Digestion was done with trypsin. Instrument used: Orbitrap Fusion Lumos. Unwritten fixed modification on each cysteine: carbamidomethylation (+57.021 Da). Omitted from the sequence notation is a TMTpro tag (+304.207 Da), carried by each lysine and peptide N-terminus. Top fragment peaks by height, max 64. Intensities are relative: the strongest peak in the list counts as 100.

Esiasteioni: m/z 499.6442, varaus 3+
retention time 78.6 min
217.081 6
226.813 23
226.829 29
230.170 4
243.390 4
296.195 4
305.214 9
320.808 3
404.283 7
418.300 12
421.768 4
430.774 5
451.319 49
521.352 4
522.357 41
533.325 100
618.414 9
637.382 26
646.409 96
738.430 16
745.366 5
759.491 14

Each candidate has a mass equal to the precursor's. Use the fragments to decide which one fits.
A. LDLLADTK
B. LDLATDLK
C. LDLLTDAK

C

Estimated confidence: 99%
Peak annotations: int TD = 217.081, tag ion = 305.214, b1 = 418.300, y1 = 451.319, y2 = 522.357, b2 = 533.325, a3 = 618.414, y3 = 637.382, b3 = 646.409, y4 = 738.430, b4 = 759.491